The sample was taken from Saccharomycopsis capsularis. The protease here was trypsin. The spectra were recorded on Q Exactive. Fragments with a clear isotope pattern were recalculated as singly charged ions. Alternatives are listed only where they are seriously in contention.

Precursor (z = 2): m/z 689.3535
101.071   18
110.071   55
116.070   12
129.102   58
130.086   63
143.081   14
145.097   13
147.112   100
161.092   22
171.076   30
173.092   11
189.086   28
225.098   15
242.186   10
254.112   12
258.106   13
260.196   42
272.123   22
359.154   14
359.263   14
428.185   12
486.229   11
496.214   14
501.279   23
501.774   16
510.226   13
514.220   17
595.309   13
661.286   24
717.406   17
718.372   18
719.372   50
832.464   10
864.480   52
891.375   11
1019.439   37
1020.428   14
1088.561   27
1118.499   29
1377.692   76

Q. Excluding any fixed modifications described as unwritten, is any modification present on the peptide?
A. No reportable modification.

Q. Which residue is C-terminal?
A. K, lysine.

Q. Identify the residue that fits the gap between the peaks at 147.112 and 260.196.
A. The step is 113.084; leucine or isoleucine (L/I) has residue mass 113.084 and matches it.

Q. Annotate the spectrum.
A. y1 +K at 147.11; y2 +I at 260.20; y3 +V at 359.26; y6 +TEQ at 717.41; b2 +AT at 173.09; b6 at 661.29; b8 +TE at 891.38; b9 +Q at 1019.44; b9++ at 510.23; b10 +V at 1118.50; y1-H2O at 129.10; y1-NH3 at 130.09; y2-H2O at 242.19; a2 at 145.10; precursor at 1377.69; internal-TS-CO at 161.09; internal-TS-H2O at 171.08; internal-TS at 189.09; internal-SH at 225.10; internal-EQ at 258.11; internal-TEQ at 359.15; Q immonium at 101.07; H immonium at 110.07

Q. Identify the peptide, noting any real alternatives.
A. ATTSHYTEQVIK
Certainty: 99%

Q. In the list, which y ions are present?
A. y1, y2, y3 and y6.

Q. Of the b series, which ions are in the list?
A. b2, b6, b8, b9 and b10.